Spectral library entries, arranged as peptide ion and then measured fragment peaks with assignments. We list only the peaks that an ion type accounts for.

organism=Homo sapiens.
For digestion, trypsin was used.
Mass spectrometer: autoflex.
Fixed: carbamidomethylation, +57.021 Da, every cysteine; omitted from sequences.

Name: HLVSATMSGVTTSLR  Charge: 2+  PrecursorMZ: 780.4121
1. 350.217, 100% <b3>
2. 1309.681, 90% <y13>
3. 332.211, 66% <b3-H2O>
4. 251.149, 61% <b2>
5. 591.313, 35% <b6-H2O>
6. 1210.618, 34% <y12>
7. 771.403, 29% <prec-H2O^2>
8. 827.396, 23% <b8>
9. 1053.540, 23% <y10 13C>
10. 676.406, 21% <y6>
11. 233.138, 19% <b2-H2O>
12. 1052.531, 19% <y10>
13. 684.340, 16% <b14-H2O^2>
14. 1123.585, 16% <y11>
15. 820.450, 16% <y8>
16. 951.488, 15% <y9>
Probability correct: 99%